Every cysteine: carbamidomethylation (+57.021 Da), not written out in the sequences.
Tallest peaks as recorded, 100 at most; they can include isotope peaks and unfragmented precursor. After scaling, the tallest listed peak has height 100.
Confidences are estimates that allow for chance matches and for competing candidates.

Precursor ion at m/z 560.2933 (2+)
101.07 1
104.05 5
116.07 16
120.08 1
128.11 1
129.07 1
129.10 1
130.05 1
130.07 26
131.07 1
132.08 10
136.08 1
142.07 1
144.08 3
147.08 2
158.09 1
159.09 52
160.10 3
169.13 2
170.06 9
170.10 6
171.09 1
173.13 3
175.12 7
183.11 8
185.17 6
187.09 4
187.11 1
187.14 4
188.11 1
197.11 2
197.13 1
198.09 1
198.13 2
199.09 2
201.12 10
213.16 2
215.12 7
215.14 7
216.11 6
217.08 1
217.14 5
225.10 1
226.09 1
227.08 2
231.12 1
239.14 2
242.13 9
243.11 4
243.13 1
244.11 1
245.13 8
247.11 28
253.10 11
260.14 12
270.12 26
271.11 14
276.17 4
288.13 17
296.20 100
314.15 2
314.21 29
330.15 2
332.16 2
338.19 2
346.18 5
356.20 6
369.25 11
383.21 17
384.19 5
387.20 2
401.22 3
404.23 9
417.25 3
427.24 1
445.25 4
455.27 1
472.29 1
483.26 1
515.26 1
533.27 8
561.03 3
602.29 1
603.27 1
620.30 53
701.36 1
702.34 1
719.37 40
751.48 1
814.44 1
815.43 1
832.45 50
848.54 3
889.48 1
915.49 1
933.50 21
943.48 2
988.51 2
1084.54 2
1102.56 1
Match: WTLVSEQTR
Confidence in the match: 0.99
Close rivals: none in contention
Modifications: none; Elemental formula: C49H78N14O16; Monoisotopic mass: 1118.5720 Da; Share of listed intensity explained: 63%; Bond coverage: 8 of 8; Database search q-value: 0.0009; Protein match: Large ribosomal subunit protein uL15 (Rpl27a, P14115); Observed mass: 1118.572 Da; Order taken from the database: none
Fragment assignments:
101.07: Imm-Q
158.09: y1-NH3
159.09: Imm-W
160.10: Imm-W M+1
175.12: y1
185.17: int LV-CO
187.11: int VS
187.14: int TL-CO
197.13: int TL-H2O
213.16: int LV
215.14: int TL
217.08: int SE
260.14: a2
270.12: b2-H2O
276.17: y2
288.13: b2
296.20: int TLV-H2O
314.21: int TLV
383.21: b3-H2O
387.20: y3-NH3
401.22: b3
404.23: y3
515.26: y4-H2O
533.27: y4
602.29: y5-H2O
603.27: y5-NH3
620.30: y5
701.36: y6-H2O
702.34: y6-NH3
719.37: y6
814.44: y7-H2O
815.43: y7-NH3
832.45: y7
915.49: y8-H2O
933.50: y8

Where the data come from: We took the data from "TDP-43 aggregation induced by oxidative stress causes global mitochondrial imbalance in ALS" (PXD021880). Organism of origin: Mus musculus. Protein cleavage by trypsin. Data were collected on Q Exactive HF. The software merged each recognised isotope cluster into one peak at charge 1.